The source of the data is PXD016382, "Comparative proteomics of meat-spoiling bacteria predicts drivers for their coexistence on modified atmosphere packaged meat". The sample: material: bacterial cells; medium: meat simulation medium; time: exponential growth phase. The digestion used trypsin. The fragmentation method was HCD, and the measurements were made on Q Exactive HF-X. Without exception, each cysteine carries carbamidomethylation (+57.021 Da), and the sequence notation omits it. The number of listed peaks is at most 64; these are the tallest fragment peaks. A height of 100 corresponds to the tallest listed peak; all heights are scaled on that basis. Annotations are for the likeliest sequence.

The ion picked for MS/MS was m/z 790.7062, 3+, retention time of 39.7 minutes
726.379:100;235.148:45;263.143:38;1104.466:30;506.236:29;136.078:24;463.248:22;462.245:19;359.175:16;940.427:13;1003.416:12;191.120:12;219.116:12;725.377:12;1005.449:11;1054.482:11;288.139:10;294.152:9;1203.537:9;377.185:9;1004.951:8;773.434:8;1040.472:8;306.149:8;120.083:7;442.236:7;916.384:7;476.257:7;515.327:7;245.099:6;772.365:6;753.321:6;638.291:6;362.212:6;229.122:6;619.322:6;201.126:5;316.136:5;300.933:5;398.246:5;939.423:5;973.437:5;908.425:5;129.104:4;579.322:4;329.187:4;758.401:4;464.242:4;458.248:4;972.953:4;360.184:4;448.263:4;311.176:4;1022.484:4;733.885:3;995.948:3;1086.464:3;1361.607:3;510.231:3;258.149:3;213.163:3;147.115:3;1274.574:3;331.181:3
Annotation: a2+ = 235.148, b2+ = 263.143, y4+ = 506.236, Imm-Y = 136.078, y17++ = 940.427, y18++ isotope = 1005.449, y19++ = 1054.482, y2+ = 294.152, y18++ = 1004.951, y4-CH4SO+ = 442.236, b3+ = 362.212, y5+ = 619.322, y17-CH4SO++ = 908.425, y1-H2O+ = 129.104, b18-NH3++ = 972.953, y19-CH4SO++ = 1022.484, y18-H2O++ = 995.948, y1+ = 147.115
Sequence: VYVEGSDDGTDEKENILPDM[Oxidation]K
Match confidence: 90%
Other candidates: none found
Modifications: oxidation on M20
Intensity explained: 35%
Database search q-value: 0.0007
Protein match: DNA topoisomerase 1 (topA, A0A1D2KVS2)
Protein positions: 417-437
Measured neutral mass: 2369.097 Da